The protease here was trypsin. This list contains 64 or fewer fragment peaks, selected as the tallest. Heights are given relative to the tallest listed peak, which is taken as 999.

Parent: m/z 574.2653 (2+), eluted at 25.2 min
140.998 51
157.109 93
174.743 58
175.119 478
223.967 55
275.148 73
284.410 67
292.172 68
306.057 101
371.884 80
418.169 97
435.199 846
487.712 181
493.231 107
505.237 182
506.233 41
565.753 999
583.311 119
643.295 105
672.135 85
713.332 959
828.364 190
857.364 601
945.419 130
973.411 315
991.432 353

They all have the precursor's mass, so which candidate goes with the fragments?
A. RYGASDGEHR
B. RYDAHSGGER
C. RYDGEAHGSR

B, peptide RYDAHSGGER. Tally of matched b and y ions: 4 for A, 9 for B and 6 for C.

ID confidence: secure
Matched peaks:
  157.11 y1-H2O
  175.12 y1
  292.17 a2
  418.17 b3-NH3
  435.20 b3
  505.24 y5
  506.23 b4
  565.75 p-NH3++
  643.30 b5
  713.33 y7
  828.36 y8
  945.42 a9
  973.41 b9
  991.43 y9